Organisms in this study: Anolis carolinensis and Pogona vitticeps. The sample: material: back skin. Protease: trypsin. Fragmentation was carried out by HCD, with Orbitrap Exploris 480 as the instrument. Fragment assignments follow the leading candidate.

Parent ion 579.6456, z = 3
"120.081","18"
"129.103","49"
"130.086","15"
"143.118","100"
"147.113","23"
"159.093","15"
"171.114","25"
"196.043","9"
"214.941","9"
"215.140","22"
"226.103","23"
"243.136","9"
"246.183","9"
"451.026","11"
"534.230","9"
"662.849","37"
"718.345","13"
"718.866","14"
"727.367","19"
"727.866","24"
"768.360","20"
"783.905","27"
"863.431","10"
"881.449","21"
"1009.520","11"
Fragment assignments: y1 +K (147.113), y2 +V (246.183), y6 (768.360), y7 +L (881.449), y8 +K (1009.520), y11²⁺ +SEV (662.849), y12²⁺ +E (727.367), y13²⁺ +L (783.905), b2 +GL (171.114), y1-H2O (129.103), y1-NH3 (130.086), y7-H2O (863.431), y12-NH3²⁺ (718.866), a2 (143.118), internal LE-CO (215.140), internal LE (243.136), immonium F (120.081), y12²⁺+i (727.866)
Interpretation: GLLESEVKLMEDFVK (very high)
Modifications: none
Elemental formula: C78H129N17O25S
Calculated mass: 1735.9066 Da
Intensity explained: 84%
Bond coverage: 8 of 14
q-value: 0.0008